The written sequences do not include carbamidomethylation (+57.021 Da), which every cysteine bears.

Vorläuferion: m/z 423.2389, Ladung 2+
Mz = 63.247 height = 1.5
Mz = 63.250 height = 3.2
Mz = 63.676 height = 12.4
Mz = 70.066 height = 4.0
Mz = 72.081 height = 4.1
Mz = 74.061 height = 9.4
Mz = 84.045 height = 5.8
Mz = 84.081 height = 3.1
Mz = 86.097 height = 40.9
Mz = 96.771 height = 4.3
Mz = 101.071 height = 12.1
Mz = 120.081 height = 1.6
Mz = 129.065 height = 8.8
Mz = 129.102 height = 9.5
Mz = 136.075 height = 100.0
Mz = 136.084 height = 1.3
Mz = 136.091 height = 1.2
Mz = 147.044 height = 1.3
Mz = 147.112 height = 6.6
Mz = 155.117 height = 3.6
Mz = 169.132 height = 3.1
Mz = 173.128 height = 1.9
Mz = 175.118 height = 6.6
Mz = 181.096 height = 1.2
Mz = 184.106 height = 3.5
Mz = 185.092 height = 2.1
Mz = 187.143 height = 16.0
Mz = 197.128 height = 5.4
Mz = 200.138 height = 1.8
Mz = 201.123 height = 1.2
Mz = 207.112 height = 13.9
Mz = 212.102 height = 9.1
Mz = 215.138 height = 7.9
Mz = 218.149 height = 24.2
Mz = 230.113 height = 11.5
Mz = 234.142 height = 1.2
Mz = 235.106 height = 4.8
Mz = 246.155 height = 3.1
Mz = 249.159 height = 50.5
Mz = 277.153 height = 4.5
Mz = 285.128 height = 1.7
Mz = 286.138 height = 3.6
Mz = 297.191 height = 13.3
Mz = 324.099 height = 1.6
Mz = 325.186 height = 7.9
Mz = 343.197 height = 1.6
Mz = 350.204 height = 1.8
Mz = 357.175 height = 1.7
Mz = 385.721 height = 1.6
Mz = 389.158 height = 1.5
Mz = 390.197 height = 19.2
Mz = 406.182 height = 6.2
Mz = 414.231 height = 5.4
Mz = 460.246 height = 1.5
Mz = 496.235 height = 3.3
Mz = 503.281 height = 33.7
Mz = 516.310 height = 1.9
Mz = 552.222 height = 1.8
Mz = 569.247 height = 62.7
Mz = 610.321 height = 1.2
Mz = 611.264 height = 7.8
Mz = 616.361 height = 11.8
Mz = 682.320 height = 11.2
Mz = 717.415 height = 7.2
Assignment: GATLIGDAK 0.99
Chemical formula: C36H64N10O13; Calculated monoisotopic mass: 844.4654 Da; Intensity explained: 38%; Bond coverage: 6 of 8; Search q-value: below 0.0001
Interpreted peaks: {"74.061": "Imm-T", "84.081": "Imm-K-NH3", "86.097": "Imm-L/I", "101.071": "a2", "129.065": "b2", "129.102": "y1-H2O", "147.112": "y1", "200.138": "y2-H2O", "201.123": "y2-NH3", "212.102": "b3-H2O", "218.149": "y2", "230.113": "b3", "286.138": "IGD internal", "325.186": "b4-H2O", "343.197": "b4", "350.204": "y7-H2O 2+", "357.175": "IGDA internal", "385.721": "y8-H2O 2+", "390.197": "y4", "414.231": "precursor-H2O 2+", "503.281": "y5", "610.321": "b7-H2O", "616.361": "y6", "717.415": "y7"}

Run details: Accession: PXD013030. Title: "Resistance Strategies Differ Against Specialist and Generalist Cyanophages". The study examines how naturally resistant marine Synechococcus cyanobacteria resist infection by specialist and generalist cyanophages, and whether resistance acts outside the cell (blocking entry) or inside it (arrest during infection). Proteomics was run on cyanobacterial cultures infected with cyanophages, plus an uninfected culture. Conditions of this sample: organism: Synechococcus; treatment: cyanophage infection. The digesting enzyme was trypsin. The instrument was Q Exactive, and the fragmentation method was HCD.